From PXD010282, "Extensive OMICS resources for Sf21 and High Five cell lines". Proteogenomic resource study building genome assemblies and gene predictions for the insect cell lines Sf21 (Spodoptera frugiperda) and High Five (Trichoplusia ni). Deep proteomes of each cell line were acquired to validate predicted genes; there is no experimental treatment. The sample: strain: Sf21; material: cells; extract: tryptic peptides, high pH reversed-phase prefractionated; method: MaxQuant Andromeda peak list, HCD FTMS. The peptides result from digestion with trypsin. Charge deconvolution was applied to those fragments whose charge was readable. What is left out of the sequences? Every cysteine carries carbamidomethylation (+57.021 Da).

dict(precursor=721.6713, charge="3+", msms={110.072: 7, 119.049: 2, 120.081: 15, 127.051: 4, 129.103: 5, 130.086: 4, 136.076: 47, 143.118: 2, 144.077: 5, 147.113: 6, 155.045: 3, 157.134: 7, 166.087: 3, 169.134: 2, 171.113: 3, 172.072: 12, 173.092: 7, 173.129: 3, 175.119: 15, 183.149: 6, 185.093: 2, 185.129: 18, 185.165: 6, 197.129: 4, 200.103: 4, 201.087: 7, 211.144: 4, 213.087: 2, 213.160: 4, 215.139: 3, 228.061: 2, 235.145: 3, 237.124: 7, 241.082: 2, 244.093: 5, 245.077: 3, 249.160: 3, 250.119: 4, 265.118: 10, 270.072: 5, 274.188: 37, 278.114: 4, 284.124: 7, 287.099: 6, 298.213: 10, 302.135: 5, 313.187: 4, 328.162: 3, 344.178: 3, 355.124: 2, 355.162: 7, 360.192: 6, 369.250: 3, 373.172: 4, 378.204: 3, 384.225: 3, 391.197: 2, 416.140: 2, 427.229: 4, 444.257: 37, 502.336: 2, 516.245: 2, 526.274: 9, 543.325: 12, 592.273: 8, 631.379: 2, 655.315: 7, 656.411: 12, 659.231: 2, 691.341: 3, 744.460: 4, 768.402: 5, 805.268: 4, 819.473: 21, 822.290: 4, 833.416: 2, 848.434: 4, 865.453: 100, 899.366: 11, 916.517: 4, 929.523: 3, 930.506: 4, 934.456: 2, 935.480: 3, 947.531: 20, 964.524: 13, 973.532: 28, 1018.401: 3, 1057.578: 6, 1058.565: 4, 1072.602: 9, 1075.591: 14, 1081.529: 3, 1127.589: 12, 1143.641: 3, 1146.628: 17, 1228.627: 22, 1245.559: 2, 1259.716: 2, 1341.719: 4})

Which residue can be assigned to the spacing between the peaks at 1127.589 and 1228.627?
The distance between the peaks is 101.038, which fits the residue mass of threonine (T), 101.048.

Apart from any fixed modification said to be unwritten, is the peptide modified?
No reportable modification.

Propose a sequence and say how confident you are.
NGDEENYITYVPLEHDVR - confident, 99%

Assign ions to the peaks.
175.119  y1
274.188  y2
526.274  y4
655.315  y5
328.162  y5(2+)
768.402  y6
865.453  y7
964.524  y8
1127.589  y9
1228.627  y10
1341.719  y11
172.072  b2
287.099  b3
416.140  b4
659.231  b6
822.290  b7
848.434  y7-NH3
155.045  b2-NH3
270.072  b3-NH3
805.268  b7-NH3
144.077  a2
169.134  int VP-CO
183.149  int PL-CO
197.129  int VP
211.144  int PL
215.139  int IT
237.124  int TY-CO
244.093  int EN
245.077  int DE
250.119  int NY-CO
265.118  int TY
278.114  int NY
360.192  int YVP
378.204  int YIT
391.197  int NYI
592.273  int PLEHD
691.341  int PLEHDV
110.072  H immonium
136.076  Y immonium

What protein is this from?
SFRICE_035149 (SFRICE_035149, A0A2H1WWE5, Spodoptera frugiperda), residues 149 to 166.

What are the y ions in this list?
y1, y2, y4, y5, y6, y7, y8, y9, y10 and y11.